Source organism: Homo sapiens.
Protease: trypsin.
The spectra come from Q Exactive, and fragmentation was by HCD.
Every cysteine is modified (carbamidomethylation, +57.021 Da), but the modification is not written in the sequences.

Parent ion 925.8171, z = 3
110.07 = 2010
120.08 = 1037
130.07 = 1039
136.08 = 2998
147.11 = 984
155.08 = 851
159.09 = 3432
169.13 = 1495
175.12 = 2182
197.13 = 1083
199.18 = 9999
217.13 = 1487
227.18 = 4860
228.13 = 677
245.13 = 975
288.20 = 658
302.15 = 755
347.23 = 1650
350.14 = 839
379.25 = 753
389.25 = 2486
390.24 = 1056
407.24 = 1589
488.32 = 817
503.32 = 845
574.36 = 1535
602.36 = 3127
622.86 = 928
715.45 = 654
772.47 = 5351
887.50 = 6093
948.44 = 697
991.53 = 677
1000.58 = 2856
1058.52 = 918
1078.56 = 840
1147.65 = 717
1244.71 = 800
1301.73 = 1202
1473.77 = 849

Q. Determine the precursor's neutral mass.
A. From (m/z − 1.00728) × 3 we get 2774.429 Da.

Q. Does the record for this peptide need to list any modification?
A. Yes. Present: a diglycine remnant of ubiquitin on K6.

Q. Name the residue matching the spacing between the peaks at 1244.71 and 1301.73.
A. The gap is 57.02, which matches glycine (G), residue mass 57.02.

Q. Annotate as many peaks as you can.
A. 175.12 (y1) | 288.20 (y2) | 389.25 (y3) | 488.32 (y4) | 602.36 (y5) | 715.45 (y6) | 772.47 (y7) | 887.50 (y8) | 1000.58 (y9) | 1147.65 (y10) | 1244.71 (y11) | 622.86 (y11^2) | 1301.73 (y12) | 1473.77 (y14) | 227.18 (b2) | 390.24 (b3) | 1058.52 (b8-NH3) | 199.18 (a2) | 155.08 (internal-GP) | 217.13 (internal-PF-CO) | 228.13 (internal-VQ) | 245.13 (internal-PF) | 302.15 (internal-GPF) | 350.14 (internal-YAD) | 120.08 (imm F) | 136.08 (imm Y)

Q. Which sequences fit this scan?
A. LIYADK(+114.04)QEVQGDGPFLDGINVTIR (very strong)

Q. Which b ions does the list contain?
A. b2 and b3.

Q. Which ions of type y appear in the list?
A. y1, y2, y3, y4, y5, y6, y7, y8, y9, y10, y11, y12 and y14.

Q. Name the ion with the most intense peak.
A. m/z 199.18 corresponds to a2, i.e. the first 2 residues (LI), charge 1+, minus CO.